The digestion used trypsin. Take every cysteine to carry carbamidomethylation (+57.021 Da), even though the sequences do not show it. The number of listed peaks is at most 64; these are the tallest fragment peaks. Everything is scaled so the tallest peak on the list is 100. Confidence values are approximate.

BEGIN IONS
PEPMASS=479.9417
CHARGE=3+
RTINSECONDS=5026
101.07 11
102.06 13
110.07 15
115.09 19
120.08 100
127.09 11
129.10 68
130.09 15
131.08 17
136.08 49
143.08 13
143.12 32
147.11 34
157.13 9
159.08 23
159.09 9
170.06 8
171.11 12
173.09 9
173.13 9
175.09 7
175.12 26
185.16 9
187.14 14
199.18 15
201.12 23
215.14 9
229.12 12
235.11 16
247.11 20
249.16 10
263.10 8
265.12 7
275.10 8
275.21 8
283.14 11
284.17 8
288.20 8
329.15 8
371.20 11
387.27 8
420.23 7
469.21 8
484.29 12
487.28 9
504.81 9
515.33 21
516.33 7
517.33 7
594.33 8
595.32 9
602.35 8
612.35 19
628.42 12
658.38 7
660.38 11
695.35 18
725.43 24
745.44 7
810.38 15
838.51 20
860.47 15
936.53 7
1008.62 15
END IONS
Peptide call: TGDGVGILLQISHK
Confidence: 0.99
PTMs: none
Molecular formula: C63H108N18O20
Calculated mass: 1436.7987 Da
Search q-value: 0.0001
Stretches of unproven order: T1-G2, D3-V5, G6-I7
Identified fragments: 147.11 y1, 284.17 y2, 371.20 y3, 484.29 y4, 612.35 y5, 725.43 y6, 838.51 y7, 1008.62 y9, 504.81 y9++, 159.08 b2, 129.10 y1-H2O, 130.09 y1-NH3, 594.33 y5-H2O, 595.32 y5-NH3, 469.21 b6-H2O, 131.08 a2, 329.15 int GDGV, 101.07 Imm-Q, 110.07 Imm-H